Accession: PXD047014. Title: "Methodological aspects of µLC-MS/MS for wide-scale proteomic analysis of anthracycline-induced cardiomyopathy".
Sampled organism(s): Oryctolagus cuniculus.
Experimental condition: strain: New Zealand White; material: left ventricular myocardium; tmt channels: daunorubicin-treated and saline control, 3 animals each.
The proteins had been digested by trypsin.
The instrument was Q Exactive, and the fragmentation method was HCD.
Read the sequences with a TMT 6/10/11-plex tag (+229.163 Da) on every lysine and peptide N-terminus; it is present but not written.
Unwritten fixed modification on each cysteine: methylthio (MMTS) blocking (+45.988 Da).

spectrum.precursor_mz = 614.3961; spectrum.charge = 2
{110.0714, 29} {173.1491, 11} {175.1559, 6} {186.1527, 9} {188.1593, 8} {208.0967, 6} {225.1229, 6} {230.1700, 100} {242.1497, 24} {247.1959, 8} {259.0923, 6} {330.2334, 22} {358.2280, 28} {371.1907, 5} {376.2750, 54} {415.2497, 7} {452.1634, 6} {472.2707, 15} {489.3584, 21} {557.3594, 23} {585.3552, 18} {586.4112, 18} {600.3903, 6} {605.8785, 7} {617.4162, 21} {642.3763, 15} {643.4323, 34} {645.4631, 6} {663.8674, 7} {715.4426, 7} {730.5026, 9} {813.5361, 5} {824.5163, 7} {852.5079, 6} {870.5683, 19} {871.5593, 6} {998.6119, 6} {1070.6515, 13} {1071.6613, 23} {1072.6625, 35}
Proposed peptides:
1. QGGLGPIK	99%
Chemical formula: C50[13C]8H100N12[15N]2O14
Theoretical neutral mass: 1226.7753 Da
Cleavages seen: 7 of 7
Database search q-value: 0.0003
Order taken from the database: none
Fragment matches:
cleaved tag: 230.17
y1: 376.28
y4: 643.43
b1: 358.23
a4: 557.36
a1: 330.23
y2: 489.36
b4: 585.36
y3: 586.41
b5: 642.38
b3: 472.27
parent-NH3 2+: 605.88
b2: 415.25
a7: 824.52
b7: 852.51
y6: 813.54